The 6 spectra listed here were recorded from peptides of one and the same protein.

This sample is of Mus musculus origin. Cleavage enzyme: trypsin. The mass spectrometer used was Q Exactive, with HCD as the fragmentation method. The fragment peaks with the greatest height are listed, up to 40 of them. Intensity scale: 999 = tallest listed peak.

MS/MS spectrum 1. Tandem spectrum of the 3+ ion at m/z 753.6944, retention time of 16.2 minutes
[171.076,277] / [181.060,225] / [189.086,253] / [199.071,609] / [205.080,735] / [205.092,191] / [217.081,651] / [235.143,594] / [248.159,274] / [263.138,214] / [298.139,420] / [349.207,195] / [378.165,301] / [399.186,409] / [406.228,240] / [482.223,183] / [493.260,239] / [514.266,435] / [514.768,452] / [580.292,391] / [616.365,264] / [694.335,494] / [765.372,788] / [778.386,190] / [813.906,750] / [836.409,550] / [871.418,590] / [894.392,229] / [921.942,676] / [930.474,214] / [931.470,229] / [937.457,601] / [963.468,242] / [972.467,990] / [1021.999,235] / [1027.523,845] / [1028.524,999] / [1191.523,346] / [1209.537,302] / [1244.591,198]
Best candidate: ESVTTDAGRYEITAANSSGTTK
ID confidence: 0.99
Peak identities: y2 248.16, y3 349.21, y4 406.23, y5 493.26, y6 580.29, y7 694.34, y8 765.37, y9 836.41, y10 937.46, y15++ 778.39, y16++ 813.91, y17++ 871.42, y18++ 921.94, y19++ 972.47, y20++ 1022.00, b2 217.08, b11 1209.54, y19-H2O++ 963.47, b2-H2O 199.07, b3-H2O 298.14, b4-H2O 399.19, b11-H2O 1191.52, a2 189.09
Apparently also in the isolation window: VYDTPGPC(+57.02)PSVSVK, 2+, precursor 753.37. Ions: b2 263.14, b3 378.17, y6 616.37, y9 930.47, y10 1027.52

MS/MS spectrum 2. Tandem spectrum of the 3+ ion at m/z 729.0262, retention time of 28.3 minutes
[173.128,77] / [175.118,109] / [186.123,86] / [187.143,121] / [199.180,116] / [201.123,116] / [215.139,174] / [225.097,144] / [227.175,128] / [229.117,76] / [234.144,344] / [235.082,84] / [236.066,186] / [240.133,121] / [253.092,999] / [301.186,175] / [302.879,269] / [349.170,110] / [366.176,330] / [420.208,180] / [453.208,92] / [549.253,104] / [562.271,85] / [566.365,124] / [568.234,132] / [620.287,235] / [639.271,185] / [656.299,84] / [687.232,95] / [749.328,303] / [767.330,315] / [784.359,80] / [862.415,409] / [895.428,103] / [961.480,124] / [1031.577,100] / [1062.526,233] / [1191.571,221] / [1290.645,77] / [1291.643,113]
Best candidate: DHLSDAQKVETVIEAEADSK
ID confidence: 0.99
Peak identities: y2 234.14, y3 349.17, y4 420.21, y5 549.25, y6 620.29, y7 749.33, y8 862.42, y9 961.48, y10 1062.53, y11 1191.57, y12 1290.65, b2 253.09, b3 366.18, b4 453.21, b5 568.23, b6 639.27, b7 767.33, b8 895.43, b10++ 562.27, b2-H2O 235.08, a2 225.10, int LS-CO 173.13, int LS 201.12, int VE 229.12, y12 isotope 1291.64

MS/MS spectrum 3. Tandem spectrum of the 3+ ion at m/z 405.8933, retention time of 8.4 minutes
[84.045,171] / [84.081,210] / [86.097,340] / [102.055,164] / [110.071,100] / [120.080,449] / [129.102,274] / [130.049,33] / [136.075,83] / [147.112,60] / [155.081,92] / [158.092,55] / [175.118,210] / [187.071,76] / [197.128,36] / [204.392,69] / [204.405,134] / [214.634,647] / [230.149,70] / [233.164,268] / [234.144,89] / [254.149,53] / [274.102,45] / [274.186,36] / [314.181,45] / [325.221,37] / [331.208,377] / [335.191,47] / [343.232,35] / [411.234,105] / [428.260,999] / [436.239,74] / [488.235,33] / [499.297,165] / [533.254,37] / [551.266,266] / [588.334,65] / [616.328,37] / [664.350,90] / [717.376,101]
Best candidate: TKLTSGEAPGVR
ID confidence: 0.99
Peak identities: y1 175.12, y2 274.19, y3 331.21, y4 428.26, y4++ 214.63, y5 499.30, b2 230.15, b3 343.23, b6 588.33, b7 717.38, y1-NH3 158.09, y3-NH3 314.18, y4-NH3 411.23, b3-H2O 325.22, int PG 155.08, int GE 187.07, int PGV 254.15, int SGE 274.10, immonium E-H2O 84.05, immonium K-NH3 84.08, immonium L/I 86.10, immonium E 102.06

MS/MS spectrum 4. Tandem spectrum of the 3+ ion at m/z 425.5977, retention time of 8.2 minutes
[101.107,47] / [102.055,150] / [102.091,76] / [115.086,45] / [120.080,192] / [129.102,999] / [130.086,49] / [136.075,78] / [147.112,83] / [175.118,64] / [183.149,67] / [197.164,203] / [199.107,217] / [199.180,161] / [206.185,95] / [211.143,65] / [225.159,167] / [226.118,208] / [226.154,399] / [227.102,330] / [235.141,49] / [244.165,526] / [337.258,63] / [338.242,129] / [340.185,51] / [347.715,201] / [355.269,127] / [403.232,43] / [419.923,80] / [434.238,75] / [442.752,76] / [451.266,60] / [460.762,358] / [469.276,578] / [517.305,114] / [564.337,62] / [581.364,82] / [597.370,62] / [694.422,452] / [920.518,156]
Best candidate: KLLPEPKPQPK
ID confidence: 0.99
Peak identities: y1 147.11, y2 244.17, y4 469.28, y4++ 235.14, y5 597.37, y6 694.42, y6++ 347.72, y8 920.52, y8++ 460.76, y9++ 517.31, b3 355.27, b5 581.36, y1-H2O 129.10, y1-NH3 130.09, y2-H2O 226.15, y4-H2O 451.27, y7-H2O++ 403.23, b2-NH3 225.16, b3-H2O 337.26, b3-NH3 338.24, b5-NH3 564.34, a1 101.11, precursor-NH3+++ 419.92, int LP-CO 183.15, int PE-CO 199.11, int LP 211.14, int PQ 226.12, int PE 227.10, int LPE 340.19, immonium E 102.06

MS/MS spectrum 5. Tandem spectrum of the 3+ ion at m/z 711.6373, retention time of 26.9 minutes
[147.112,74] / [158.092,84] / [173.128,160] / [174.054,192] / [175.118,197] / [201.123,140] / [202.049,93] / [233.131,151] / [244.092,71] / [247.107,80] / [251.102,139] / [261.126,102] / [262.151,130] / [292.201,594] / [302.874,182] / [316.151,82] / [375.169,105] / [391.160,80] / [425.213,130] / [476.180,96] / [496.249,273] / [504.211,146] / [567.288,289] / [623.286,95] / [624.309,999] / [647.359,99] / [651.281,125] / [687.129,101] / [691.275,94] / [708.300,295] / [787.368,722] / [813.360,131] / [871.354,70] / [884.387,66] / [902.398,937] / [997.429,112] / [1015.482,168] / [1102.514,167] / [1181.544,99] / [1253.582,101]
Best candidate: M(+15.99)INEFGYC(+57.02)SLDYGAAYSR
ID confidence: 0.99
Peak identities: y1 175.12, y2 262.15, y3 425.21, y4 496.25, y5 567.29, y6 624.31, y7 787.37, y8 902.40, y9 1015.48, y10 1102.51, b2 261.13, b3 375.17, b4 504.21, b5 651.28, b6 708.30, y1-NH3 158.09, y8-H2O 884.39, b6-NH3 691.28, a2 233.13, a5 623.29, int SL-CO 173.13, int SL 201.12, int NE 244.09, int YS 251.10, int SLD 316.15, int NEF 391.16, int C(+57.02)SLD 476.18

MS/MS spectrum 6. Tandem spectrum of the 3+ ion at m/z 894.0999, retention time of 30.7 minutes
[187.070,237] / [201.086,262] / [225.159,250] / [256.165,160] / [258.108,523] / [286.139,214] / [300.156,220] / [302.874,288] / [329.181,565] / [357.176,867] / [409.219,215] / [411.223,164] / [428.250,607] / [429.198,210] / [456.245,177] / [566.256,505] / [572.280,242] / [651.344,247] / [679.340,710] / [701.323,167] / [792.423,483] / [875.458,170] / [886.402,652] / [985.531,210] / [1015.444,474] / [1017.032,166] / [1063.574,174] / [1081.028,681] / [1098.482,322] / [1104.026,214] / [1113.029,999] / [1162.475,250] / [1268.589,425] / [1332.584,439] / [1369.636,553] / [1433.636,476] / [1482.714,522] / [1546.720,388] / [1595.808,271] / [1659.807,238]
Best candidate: VAEGVPTTEHLLTGLM(+15.99)EGQEYSFR
ID confidence: 0.99
Peak identities: y3 409.22, y4 572.28, y5 701.32, y7 886.40, y8 1015.44, y9 1162.48, y11 1332.58, y12 1433.64, y13 1546.72, y14 1659.81, y19++ 1113.03, b3 300.16, b4 357.18, b5 456.25, y9-CH4SO 1098.48, y11-CH4SO 1268.59, y12-CH4SO 1369.64, y13-CH4SO 1482.71, y14-CH4SO 1595.81, y19-CH4SO++ 1081.03, y19-H2O++ 1104.03, a4 329.18, a5 428.25, int EG 187.07, int AE 201.09, int QE 258.11, int EGV 286.14, int PTTE 429.20, int PTTEH 566.26, int PTTEHL 679.34

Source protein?
Titin (Ttn, A2ASS6).